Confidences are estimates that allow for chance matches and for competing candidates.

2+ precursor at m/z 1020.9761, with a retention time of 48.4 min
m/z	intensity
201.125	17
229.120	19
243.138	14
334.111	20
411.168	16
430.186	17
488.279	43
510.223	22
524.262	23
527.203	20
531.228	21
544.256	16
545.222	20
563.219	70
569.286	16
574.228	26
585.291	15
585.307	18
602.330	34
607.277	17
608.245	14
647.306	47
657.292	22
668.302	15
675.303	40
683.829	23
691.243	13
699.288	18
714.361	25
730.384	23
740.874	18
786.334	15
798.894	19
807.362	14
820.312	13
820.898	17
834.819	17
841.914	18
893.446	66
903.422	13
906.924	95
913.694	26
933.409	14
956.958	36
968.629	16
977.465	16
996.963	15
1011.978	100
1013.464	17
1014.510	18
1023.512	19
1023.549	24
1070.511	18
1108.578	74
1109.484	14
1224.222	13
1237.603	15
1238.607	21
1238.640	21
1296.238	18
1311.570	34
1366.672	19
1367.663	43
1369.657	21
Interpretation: EVMSDLEESKYQNAELR
Conf.: very strong
Lower-ranked matches: none in contention
Chemical formula: C85H137N23O33S
Theoretical neutral mass: 2039.9470 Da
Mass error: -4.6 ppm
Backbone bonds with an ion: 8 of 16
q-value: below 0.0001
Precursor neutral mass: 2039.938 Da
Stretches of unproven order: E1-V2, M3-L6, S9-K10, A14-R17
Matched peaks: 201.13 is a2; 229.12 is b2; 488.28 is y4; 585.31 is y5-NH3; 602.33 is y5; 647.31 is a6; 657.29 is b6-H2O; 675.30 is b6; 683.83 is y11(2+); 730.38 is y6; 786.33 is b7-H2O; 893.45 is y7; 906.92 is y15(2+); 1011.98 is p-H2O(2+); 1108.58 is y9; 1237.60 is y10; 1238.61 is y10 isotope; 1311.57 is b11; 1366.67 is y11

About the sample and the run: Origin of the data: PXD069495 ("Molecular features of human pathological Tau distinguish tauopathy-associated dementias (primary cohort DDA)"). The biological material was derived from Homo sapiens. Conditions of this sample: material: cerebral cortex; clinical group: Alzheimer disease; extract: sarkosyl-insoluble fraction. Digestion enzyme: trypsin. Acquired on timsTOF Pro.